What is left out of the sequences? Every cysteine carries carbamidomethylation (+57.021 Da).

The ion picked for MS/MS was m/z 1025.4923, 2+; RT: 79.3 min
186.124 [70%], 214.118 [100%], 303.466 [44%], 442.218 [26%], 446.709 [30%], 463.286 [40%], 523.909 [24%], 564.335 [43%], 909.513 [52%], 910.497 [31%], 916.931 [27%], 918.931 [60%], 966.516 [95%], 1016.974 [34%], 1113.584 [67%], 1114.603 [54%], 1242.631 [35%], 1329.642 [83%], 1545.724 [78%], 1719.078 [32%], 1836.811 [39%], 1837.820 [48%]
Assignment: NVGSFSESEFGPTFTSTKK
ID confidence: very high
PTMs: none
Chemical formula: C91H136N22O32
Theoretical neutral mass: 2048.9691 Da
Precursor error: +0.5 ppm
Bond coverage: 9 of 18
Organism: Bacillus atrophaeus
Peak assignments:
186.124 [70%] "a2", 214.118 [100%] "b2", 303.466 [44%] "unassigned", 442.218 [26%] "unassigned", 446.709 [30%] "unassigned", 463.286 [40%] "y4", 523.909 [24%] "unassigned", 564.335 [43%] "y5", 909.513 [52%] "y8", 910.497 [31%] "unassigned", 916.931 [27%] "unassigned", 918.931 [60%] "y17²⁺", 966.516 [95%] "y9", 1016.974 [34%] "parent-NH3²⁺", 1113.584 [67%] "y10", 1114.603 [54%] "unassigned", 1242.631 [35%] "y11", 1329.642 [83%] "y12", 1545.724 [78%] "y14", 1719.078 [32%] "unassigned", 1836.811 [39%] "unassigned", 1837.820 [48%] "unassigned"

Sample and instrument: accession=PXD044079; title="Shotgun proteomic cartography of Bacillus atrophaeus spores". The analysed material came from Bacillus atrophaeus ATCC 9372. Conditions of this sample: strain: ATCC 9372; material: spores; extract: SDS-PAGE single band, trypsin digest. Digestion of the proteins employed trypsin. The mass spectrometer used for acquisition was Q Exactive HF.